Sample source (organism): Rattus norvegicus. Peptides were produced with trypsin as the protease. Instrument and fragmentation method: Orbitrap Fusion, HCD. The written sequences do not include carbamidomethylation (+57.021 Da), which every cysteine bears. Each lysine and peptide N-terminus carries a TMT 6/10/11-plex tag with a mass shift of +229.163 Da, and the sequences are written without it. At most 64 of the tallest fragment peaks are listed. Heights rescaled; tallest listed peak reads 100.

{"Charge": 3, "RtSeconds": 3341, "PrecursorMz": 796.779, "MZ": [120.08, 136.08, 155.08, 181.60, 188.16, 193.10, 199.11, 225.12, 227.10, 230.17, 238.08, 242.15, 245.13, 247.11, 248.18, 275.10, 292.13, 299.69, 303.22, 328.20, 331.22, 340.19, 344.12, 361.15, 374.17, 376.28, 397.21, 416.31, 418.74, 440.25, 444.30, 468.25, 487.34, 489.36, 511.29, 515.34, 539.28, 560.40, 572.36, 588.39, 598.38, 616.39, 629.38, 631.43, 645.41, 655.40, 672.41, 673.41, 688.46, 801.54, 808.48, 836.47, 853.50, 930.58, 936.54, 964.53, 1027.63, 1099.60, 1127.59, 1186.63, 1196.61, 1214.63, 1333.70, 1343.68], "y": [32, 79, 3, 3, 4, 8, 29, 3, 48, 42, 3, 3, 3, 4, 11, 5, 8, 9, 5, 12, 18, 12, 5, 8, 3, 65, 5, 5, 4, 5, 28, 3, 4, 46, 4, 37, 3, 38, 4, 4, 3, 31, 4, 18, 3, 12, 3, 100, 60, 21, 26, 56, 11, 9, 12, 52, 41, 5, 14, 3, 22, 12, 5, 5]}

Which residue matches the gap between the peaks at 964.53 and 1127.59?
With a residue mass of 163.06, tyrosine (Y) matches the gap of 163.06.

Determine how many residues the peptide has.
18 residues in total.

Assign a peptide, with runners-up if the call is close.
TLATGYQYSFPELGAALK
P(correct): 99%
Other possibilities: none found

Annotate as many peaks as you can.
y1 376.28, y2 489.36, y3 560.40, y4 631.43, y5 688.46, y6 801.54, y7 930.58, y8 1027.63, b1 331.22, b2 444.30, b3 515.34, b4 616.39, b5 673.41, b6 836.47, b7 964.53, b8 1127.59, b9 1214.63, b4-H2O 598.38, b5-H2O 655.40, b9-H2O 1196.61, b10-H2O 1343.68, a1 303.22, a2 416.31, a3 487.34, a4 588.39, a5 645.41, a6 808.48, a7 936.54, a8 1099.60, a9 1186.63, int. PE-CO 199.11, int. PE 227.10, int. LGA 242.15, int. FP 245.13, int. YQ 292.13, int. PEL 340.19, int. FPE 374.17, int. PELG 397.21, int. PELGA 468.25, int. PELGAA 539.28, F immonium 120.08, Y immonium 136.08, whole tag 230.17

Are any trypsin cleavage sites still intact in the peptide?
None.